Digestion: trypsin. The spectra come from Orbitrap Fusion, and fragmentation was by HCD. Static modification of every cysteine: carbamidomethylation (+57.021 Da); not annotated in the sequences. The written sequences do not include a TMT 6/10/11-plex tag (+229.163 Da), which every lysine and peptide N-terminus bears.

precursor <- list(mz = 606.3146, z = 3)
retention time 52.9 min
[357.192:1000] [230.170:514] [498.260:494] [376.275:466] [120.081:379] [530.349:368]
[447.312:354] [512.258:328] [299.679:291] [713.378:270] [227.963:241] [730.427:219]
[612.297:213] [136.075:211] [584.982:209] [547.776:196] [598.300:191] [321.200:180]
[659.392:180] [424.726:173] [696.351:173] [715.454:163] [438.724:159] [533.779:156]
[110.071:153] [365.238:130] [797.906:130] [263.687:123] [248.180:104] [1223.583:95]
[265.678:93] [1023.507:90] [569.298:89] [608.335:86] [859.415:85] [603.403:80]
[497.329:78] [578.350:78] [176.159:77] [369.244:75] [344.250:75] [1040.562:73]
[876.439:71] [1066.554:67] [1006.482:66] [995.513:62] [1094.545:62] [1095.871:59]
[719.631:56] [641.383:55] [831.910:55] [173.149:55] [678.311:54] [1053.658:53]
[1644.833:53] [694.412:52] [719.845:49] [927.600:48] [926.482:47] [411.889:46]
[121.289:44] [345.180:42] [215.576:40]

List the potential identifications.
#1 RPDDYFAEM[+15.9949]AK (99%)

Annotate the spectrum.
120.081 is imm. F, 136.075 is imm. Y, 230.170 is cleaved tag, 299.679 is b_3^2, 357.192 is b_4^2, 376.275 is y_1, 438.724 is b_5^2, 447.312 is y_2, 512.258 is b_6^2, 530.349 is y_3-CH4SO, 547.776 is b_7^2, 584.982 is prec-CH4SO^3, 612.297 is b_8^2, 659.392 is y_4-CH4SO, 696.351 is b_4-NH3, 713.378 is b_4, 730.427 is y_5-CH4SO, 859.415 is b_5-NH3, 876.439 is b_5, 995.513 is a_6, 1006.482 is b_6-NH3, 1023.507 is b_6, 1040.562 is y_7-CH4SO, 1066.554 is a_7, 1094.545 is b_7, 1223.583 is b_8

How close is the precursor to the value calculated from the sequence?
Taking 606.3150 as the calculated m/z, the error equals -0.6 ppm.

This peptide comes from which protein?
Probable rRNA-processing protein EBP2 homolog (CG1542, Q9V9Z9), residues 148 to 158.

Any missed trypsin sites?
None.

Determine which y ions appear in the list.
y1 and y2.